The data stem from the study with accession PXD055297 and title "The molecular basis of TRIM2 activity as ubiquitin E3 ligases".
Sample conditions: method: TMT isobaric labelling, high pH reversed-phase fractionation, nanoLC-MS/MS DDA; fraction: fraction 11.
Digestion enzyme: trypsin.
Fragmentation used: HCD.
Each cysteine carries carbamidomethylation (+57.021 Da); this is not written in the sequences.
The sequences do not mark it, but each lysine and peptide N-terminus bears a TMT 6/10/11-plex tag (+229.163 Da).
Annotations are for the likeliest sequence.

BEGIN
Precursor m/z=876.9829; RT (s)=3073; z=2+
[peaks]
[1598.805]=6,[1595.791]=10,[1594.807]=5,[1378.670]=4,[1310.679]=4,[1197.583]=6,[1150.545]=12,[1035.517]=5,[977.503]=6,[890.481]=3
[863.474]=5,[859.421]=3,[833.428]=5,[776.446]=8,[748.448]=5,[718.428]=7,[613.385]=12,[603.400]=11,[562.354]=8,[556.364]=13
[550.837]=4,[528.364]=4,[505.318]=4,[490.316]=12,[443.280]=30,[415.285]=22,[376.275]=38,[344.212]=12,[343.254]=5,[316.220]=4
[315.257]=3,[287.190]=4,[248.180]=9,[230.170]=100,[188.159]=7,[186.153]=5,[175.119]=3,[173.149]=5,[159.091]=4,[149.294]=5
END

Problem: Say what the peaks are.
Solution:
230.17,whole tag
287.19,b1
316.22,a2
344.21,b2
376.28,y1
415.29,a3
443.28,b3
490.32,y2
528.36,a4
556.36,b4
603.40,y3
613.39,b5
718.43,y4
748.45,a6
776.45,b6
863.47,b7
890.48,y6
977.50,y7
1035.52,b9
1150.55,b10
1197.58,y9
1310.68,y10

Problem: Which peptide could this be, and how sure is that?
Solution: GGVIGYSGDDINK
Match probability: 99%
Alternative assignments: -

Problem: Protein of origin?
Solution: Dolichyl-diphosphooligosaccharide--protein glycosyltransferase subunit STT3B (STT3B, Q8TCJ2, Homo sapiens), residues 662 to 674 (not unique: other genes encoding it, 1).

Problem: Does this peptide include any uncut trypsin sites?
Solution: There are none.

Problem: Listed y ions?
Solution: y1, y2, y3, y4, y6, y7, y9 and y10.

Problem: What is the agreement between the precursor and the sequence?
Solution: The calculated m/z comes out at 876.9803, for an error of +3.0 ppm.